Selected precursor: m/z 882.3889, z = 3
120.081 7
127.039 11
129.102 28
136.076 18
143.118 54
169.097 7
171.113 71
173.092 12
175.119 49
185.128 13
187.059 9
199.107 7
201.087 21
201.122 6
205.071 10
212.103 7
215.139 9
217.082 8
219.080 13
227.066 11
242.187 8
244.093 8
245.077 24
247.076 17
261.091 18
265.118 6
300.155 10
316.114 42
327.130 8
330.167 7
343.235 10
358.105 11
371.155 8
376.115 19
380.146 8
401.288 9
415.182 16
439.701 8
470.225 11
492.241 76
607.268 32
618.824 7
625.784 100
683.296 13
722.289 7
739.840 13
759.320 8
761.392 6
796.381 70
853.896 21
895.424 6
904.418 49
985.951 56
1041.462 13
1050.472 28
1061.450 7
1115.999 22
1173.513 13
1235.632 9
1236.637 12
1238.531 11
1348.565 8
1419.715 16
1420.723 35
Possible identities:
#1 VAEDMEYTDLLDTAAERDDSTER: 0.99
Modifications: none
Molecular formula: C107H169N29O47S
Precursor mass error: +0.1 ppm
Backbone bonds with an ion: 16 of 22
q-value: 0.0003
Precursor neutral mass: 2644.145 Da
Order not shown by the fragments: V1-A2, T13-E16, S20-E22
Marked peaks: 175.119 y1, 492.241 y4, 607.268 y5, 722.289 y6, 439.701 y7^2+, 625.784 y11^2+, 683.296 y12^2+, 739.840 y13^2+, 796.381 y14^2+, 853.896 y15^2+, 904.418 y16^2+, 985.951 y17^2+, 1050.472 y18^2+, 1115.999 y19^2+, 1173.513 y20^2+, 171.113 b2, 300.155 b3, 415.182 b4, 1061.450 y9-17, 1348.565 y12-17, 1041.462 y18-18^2+, 143.118 a2, 173.092 internal-TA, 201.087 internal-AE, 217.082 internal-TD, 219.080 internal-DM-28, 227.066 internal-ED-18, 245.077 internal-ED, 247.076 internal-DM, 261.091 internal-ME, 265.118 internal-YT, 316.114 internal-AED, 330.167 internal-TDL, 358.105 internal-EDM-18, 376.115 internal-EDM, 380.146 internal-YTD, 136.076 Imm-Y

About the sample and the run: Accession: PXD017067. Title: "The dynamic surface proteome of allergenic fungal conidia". Protein digestion was performed with trypsin. MS/MS acquired on Q Exactive.